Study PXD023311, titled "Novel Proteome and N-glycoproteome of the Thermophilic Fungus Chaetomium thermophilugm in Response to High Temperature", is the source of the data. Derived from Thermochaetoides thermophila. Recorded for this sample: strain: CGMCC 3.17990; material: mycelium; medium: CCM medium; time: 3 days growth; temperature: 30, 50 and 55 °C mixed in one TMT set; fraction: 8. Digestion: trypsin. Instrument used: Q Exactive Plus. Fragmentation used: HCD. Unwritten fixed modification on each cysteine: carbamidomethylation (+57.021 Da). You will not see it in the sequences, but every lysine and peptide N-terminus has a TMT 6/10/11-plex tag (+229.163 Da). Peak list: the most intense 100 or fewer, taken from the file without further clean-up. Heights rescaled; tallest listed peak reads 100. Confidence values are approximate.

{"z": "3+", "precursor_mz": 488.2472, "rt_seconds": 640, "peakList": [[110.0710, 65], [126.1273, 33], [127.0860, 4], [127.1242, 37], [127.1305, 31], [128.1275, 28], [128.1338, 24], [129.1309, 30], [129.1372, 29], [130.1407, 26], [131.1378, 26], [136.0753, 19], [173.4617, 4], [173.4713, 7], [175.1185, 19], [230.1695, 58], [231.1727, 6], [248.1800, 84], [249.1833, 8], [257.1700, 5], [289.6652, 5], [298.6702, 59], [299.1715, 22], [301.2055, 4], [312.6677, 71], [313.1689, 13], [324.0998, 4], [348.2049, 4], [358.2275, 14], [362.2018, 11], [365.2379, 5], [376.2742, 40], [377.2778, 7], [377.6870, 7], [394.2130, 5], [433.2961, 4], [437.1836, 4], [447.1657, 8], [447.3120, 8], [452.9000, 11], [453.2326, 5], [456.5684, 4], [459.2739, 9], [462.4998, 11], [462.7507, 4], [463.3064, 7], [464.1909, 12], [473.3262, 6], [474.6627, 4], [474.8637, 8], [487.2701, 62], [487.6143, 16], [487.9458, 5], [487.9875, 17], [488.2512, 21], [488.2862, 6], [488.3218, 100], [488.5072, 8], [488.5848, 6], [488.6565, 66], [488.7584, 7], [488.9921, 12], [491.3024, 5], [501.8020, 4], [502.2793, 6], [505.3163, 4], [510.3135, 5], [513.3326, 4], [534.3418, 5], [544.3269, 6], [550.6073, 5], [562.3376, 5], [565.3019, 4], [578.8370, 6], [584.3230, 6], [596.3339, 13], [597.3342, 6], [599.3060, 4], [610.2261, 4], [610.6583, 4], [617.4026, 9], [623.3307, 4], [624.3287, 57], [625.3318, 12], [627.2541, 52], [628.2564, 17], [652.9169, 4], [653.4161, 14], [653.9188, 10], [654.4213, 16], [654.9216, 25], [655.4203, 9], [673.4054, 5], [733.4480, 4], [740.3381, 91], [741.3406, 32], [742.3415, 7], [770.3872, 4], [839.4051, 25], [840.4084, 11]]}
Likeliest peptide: QEHVLYCER
Posterior probability: 0.99
Modifications: only the fixed ones
Chemical formula: C60[13C]4H100N17[15N]O19S
Theoretical neutral mass: 1461.7237 Da
Precursor mass error: -2.7 ppm
Source protein: Pre-mRNA-splicing factor (CTHT_0071530, G0SFN9)
Location: 225-233
Organism: Chaetomium thermophilum
Neutral mass: 1461.720 Da
Residues whose order the peaks leave open: E2-H3, C7-E8
Marked peaks: {"740.3381": "y5", "312.6677": "b3 2+", "110.0710": "immonium H", "230.1695": "cleaved tag", "624.3287": "b3", "627.2541": "y4", "127.1242": "reporter ion", "126.1273": "reporter ion", "741.3406": "y5 isotope", "127.1305": "reporter ion", "129.1309": "reporter ion", "129.1372": "reporter ion", "128.1275": "reporter ion", "131.1378": "reporter ion", "130.1407": "reporter ion", "839.4051": "y6", "128.1338": "reporter ion", "175.1185": "y1", "136.0753": "immonium Y", "628.2564": "y4 isotope", "358.2275": "b1", "313.1689": "b3 2+ isotope", "596.3339": "a3", "464.1909": "y3", "625.3318": "b3 isotope", "840.4084": "y6 isotope", "362.2018": "b4 2+", "459.2739": "a2", "447.1657": "y3-NH3", "742.3415": "y5 2nd isotope", "231.1727": "cleaved tag isotope", "597.3342": "a3 isotope", "610.2261": "y4-NH3", "324.0998": "internal YC", "437.1836": "internal LYC"}